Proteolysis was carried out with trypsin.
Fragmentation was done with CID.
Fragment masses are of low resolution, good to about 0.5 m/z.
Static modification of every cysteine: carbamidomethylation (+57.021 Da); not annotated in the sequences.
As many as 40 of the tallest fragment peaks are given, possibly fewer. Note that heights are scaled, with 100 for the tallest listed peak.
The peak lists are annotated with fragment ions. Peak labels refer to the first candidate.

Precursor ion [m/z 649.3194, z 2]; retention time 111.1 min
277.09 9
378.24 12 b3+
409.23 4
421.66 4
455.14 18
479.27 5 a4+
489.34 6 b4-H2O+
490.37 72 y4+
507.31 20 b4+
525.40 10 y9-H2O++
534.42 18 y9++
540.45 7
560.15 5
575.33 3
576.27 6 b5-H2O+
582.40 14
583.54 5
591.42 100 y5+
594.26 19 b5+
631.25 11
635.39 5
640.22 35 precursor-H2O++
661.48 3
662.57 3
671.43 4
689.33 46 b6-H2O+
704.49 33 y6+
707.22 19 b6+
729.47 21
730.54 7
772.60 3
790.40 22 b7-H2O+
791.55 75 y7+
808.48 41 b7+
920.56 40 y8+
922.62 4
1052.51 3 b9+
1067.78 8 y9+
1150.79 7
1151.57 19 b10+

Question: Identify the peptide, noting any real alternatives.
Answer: DDFESITPFVK
Certainty: very high

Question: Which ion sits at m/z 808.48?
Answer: Ion b7+ is the peak at m/z 808.48: the first 7 residues (DDFESIT), charge 1+.

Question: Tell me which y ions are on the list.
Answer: y4, y5, y6, y7, y8 and y9.